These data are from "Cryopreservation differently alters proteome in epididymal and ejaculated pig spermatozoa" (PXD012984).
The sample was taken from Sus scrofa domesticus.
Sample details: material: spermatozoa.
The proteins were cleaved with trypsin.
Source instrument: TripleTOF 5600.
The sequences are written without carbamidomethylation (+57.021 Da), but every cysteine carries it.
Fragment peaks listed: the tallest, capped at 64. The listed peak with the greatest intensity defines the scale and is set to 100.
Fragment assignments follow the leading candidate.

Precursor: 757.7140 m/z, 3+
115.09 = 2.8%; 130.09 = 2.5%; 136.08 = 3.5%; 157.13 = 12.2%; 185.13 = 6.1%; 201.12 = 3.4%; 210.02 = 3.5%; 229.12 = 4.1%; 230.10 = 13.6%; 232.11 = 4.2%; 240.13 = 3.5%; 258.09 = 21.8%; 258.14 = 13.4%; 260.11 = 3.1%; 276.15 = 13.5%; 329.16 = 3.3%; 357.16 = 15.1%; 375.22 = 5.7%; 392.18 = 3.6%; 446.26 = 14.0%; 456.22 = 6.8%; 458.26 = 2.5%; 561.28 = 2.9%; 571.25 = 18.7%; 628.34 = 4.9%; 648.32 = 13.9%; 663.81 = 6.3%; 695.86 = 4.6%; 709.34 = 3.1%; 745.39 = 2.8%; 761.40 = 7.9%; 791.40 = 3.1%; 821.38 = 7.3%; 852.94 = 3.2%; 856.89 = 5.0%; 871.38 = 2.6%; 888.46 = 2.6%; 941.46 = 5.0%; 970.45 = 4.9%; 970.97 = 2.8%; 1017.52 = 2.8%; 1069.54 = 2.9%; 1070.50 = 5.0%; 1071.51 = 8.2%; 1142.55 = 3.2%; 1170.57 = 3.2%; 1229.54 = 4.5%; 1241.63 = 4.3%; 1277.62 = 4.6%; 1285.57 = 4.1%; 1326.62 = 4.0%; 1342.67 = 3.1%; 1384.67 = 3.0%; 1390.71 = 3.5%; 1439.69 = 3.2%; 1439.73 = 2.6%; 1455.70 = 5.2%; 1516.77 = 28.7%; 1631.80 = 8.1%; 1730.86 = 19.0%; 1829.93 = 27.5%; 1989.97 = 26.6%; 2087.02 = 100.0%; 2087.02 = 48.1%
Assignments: 276.15 [y2]; 375.22 [y3]; 446.26 [y4]; 561.28 [y5]; 648.32 [y6]; 761.40 [y7]; 1017.52 [y9]; 709.34 [y12^2]; 1516.77 [y13]; 1631.80 [y14]; 1730.86 [y15]; 1829.93 [y16]; 1989.97 [y17]; 2087.02 [y18]; 185.13 [b2]; 130.09 [y1-NH3]; 258.14 [y2-H2O]; 157.13 [a2]; 229.12 [int VE]; 230.10 [int PC-CO]; 232.11 [int CV-CO]; 258.09 [int PC]; 260.11 [int CV]; 357.16 [int PCV]; 571.25 [int PCVVD]
Shortlist:
  ALPCVVDVRDEQQISDAVEK (near certain)
Modifications: only the fixed ones
Precursor mass error: -0.5 ppm
Matched intensity: 66%
Bond coverage: 14 of 19
Observed mass: 2270.120 Da
Order taken from the database: A1-L2, R9-E11, E19-K20